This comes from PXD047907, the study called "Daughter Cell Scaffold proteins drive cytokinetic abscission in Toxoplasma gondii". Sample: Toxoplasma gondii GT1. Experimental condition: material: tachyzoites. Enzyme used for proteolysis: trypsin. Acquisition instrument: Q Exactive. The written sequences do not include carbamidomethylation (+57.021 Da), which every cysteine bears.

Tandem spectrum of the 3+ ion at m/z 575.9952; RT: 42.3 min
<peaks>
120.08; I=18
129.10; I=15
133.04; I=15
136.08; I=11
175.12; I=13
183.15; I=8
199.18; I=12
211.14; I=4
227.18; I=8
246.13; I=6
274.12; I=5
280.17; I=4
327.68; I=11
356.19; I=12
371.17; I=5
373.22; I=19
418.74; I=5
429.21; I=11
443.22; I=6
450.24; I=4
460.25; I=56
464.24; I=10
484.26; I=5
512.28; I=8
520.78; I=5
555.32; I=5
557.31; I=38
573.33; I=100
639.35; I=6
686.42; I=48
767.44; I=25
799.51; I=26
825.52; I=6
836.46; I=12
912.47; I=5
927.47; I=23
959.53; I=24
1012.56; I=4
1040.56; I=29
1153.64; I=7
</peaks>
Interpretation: KPPAYPICLILSPTR (prob. 0.99)
PTMs: only the fixed ones
Molecular formula: C80H132N20O20S
Calculated monoisotopic mass: 1724.9647 Da
Precursor mass error: -0.6 ppm
Cleavages seen: 9 of 14
Source protein: RNA helicase (TGRH88_045830, A0A7J6K0M8)
Location: 313-327
Organism: Toxoplasma gondii
Residues whose order the peaks leave open: K1-Y5, P13-T14
Ion assignments:
- immonium C(cam), 133.04
- immonium Y, 136.08
- y(1), 175.12
- internal PI-CO, 183.15
- internal LI-CO, 199.18
- internal PI, 211.14
- internal LI, 227.18
- internal IC-CO, 246.13
- internal IC, 274.12
- b(6)++, 327.68
- y(3)-NH3, 356.19
- internal PIC, 371.17
- y(3), 373.22
- internal PPAY, 429.21
- y(4)-NH3, 443.22
- y(4), 460.25
- b(8)++, 464.24
- internal PICL, 484.26
- b(9)++, 520.78
- y(5)-H2O, 555.32
- b(5), 557.31
- y(5), 573.33
- internal PPAYPI, 639.35
- y(6), 686.42
- b(7), 767.44
- y(7), 799.51
- b(8), 927.47
- y(8), 959.53
- a(9), 1012.56
- b(9), 1040.56
- b(10), 1153.64